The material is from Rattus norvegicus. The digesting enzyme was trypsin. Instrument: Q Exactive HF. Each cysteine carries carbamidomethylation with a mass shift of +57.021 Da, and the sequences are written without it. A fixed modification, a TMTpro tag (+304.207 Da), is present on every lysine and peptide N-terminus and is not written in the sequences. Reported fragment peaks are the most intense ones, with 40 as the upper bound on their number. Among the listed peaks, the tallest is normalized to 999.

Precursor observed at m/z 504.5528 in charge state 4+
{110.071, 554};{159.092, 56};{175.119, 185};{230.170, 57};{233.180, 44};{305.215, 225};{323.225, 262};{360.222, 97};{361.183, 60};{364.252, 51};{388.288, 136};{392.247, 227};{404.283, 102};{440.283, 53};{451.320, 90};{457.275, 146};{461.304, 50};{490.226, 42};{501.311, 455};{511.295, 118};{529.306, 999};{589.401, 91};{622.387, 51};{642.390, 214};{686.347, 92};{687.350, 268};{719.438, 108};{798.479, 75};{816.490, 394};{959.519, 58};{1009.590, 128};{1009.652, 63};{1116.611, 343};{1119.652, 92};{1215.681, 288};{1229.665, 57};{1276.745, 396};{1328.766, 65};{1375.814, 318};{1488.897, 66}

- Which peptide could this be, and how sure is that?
  SHLVGVKPVEADR
Assignment confidence: 0.99

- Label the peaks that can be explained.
  110.07 → H immonium
175.12 → y1
305.22 → tag ion
361.18 → y3
364.25 → a1
392.25 → b1
490.23 → y4
501.31 → a2
511.30 → b2-H2O
529.31 → b2
589.40 → internal GVK
642.39 → b3
686.35 → y6
798.48 → b5

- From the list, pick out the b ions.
  b1, b2, b3 and b5.

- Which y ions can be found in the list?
  y1, y3, y4 and y6.